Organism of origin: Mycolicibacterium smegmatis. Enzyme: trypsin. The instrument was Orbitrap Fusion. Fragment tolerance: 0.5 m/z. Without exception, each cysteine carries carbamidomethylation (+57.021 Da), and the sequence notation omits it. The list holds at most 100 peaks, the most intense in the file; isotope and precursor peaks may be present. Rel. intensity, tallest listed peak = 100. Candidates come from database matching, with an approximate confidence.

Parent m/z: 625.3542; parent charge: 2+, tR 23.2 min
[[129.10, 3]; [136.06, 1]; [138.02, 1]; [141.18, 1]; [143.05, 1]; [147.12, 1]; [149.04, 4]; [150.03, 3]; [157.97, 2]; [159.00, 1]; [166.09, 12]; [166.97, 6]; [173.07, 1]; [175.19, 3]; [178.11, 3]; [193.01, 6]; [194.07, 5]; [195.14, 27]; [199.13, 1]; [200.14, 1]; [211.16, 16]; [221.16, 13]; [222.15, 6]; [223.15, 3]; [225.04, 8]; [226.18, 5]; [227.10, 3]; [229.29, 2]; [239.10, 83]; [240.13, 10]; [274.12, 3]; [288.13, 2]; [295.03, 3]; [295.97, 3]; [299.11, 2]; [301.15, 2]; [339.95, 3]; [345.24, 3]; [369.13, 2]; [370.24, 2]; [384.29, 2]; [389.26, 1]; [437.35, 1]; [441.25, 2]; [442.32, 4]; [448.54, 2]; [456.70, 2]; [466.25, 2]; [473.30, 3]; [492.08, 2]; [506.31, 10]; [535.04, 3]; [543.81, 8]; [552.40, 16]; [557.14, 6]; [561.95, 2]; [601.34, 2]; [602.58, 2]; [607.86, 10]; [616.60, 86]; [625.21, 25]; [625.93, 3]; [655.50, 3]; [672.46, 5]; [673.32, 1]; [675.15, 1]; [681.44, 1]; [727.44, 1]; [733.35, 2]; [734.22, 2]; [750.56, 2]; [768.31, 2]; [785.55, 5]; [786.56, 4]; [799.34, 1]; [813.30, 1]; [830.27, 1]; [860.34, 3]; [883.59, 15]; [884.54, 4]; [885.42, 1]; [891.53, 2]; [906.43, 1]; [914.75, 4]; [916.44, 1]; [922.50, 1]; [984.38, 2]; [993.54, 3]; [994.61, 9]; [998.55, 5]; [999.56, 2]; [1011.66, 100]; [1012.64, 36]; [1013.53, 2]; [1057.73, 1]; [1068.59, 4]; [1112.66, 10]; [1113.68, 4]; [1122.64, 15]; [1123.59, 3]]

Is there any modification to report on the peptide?
Negative.

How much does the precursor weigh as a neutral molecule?
The value is 1248.694 Da, the product of (m/z − 1.00728) and 2.

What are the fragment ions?
129.10 [y1-18], 211.16 [a2], 221.16 [b2-18], 239.10 [b2], 473.30 [y4], 506.31 [y9^2+], 552.40 [b10^2+], 601.34 [y5], 616.60 [p-18^2+], 672.46 [y6], 673.32 [y6 13C], 785.55 [y7], 993.54 [y9-18], 994.61 [y9-17], 1011.66 [y9], 1012.64 [y9 13C], 1112.66 [y10], 1113.68 [y10 13C]

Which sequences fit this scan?
HTPEIAQGLRK
Probability: 99%

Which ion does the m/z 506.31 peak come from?
The ion y9^2+ gives the peak at m/z 506.31; it corresponds to the last 9 residues (PEIAQGLRK), charge 2+.

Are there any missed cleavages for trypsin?
The peptide has 1, after R10.

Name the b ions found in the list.
b2 and b10.